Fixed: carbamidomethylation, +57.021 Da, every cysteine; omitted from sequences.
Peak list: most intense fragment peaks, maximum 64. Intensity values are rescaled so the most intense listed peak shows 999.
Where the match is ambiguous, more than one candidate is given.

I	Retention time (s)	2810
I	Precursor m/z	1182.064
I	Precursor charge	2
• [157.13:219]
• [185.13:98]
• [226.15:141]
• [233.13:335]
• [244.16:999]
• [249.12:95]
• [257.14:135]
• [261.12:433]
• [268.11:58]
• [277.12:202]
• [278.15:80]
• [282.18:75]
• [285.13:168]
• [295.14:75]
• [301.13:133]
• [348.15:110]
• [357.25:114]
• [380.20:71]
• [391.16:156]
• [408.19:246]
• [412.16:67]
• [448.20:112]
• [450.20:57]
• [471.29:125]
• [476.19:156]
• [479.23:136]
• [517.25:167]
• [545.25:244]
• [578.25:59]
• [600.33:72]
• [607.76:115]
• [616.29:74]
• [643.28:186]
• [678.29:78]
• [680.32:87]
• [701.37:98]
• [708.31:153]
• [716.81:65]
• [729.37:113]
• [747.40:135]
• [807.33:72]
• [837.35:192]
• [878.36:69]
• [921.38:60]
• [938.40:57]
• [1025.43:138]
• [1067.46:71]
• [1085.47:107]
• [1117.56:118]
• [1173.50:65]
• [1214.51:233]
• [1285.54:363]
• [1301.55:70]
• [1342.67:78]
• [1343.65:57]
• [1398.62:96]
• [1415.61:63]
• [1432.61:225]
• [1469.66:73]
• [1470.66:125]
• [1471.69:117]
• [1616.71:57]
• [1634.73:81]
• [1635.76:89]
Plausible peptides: {"AIPYFHYETFEAFFENLPK": 0.99}
Modified residues: none
Molecular formula: C117H155N23O30
Monoisotopic mass: 2362.1310 Da
Intensity explained: 44%
Species: Flavobacterium johnsoniae
Residues whose order the peaks leave open: A1-I2, Y4-H6, T9-E11, P18-K19
Fragment ions:
157.13 a2
185.13 b2
226.15 y2-H2O
244.16 y2
282.18 b3
348.15 int FEA
357.25 y3
391.16 int FEN
408.19 int PYF
448.20 int YFH
471.29 y4
545.25 int PYFH
600.33 y5
701.37 a6
708.31 int PYFHY
729.37 b6
747.40 y6
837.35 int PYFHYE
1342.67 y11
1398.62 b11
1469.66 b12
1470.66 b12 13C
1471.69 y12

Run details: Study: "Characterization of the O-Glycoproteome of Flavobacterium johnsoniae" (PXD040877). The sample was sourced from Flavobacterium johnsoniae UW101. Sample details: strain: UW101; material: soluble fraction; extract: SDS-PAGE gel bands, trypsin digest. The sample was digested using trypsin. Instrument of acquisition: Orbitrap Fusion Lumos.